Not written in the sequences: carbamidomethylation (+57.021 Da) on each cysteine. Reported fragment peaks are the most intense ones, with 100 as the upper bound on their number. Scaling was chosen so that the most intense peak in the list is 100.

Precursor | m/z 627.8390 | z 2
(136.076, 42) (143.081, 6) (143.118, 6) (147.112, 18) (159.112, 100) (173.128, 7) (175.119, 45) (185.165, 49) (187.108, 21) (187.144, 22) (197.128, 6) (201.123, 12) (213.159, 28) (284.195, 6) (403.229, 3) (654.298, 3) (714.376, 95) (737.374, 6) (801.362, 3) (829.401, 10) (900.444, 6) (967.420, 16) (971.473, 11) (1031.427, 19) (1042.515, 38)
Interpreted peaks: 175.119 is y1, 403.229 is y3, 714.376 is y6, 829.401 is y7, 900.444 is y8, 971.473 is y9, 1042.515 is y10, 213.159 is b2, 284.195 is b3, 185.165 is a2, 143.081 is AA internal, 197.128 is PV internal
Ranking:
1. LVAAADPVDEVR, near certain, 99%
Modifications: none
Precursor error: +1.5 ppm
Bonds covered: 7 of 11
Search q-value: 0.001
Neutral mass: 1253.663 Da

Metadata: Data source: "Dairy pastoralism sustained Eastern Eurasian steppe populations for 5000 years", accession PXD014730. Sample conditions: organism: Homo sapiens (ancient); material: dental calculus; extract: demineralized, SP3 protein extraction. Digestion of the proteins employed trypsin. Measured on Q Exactive.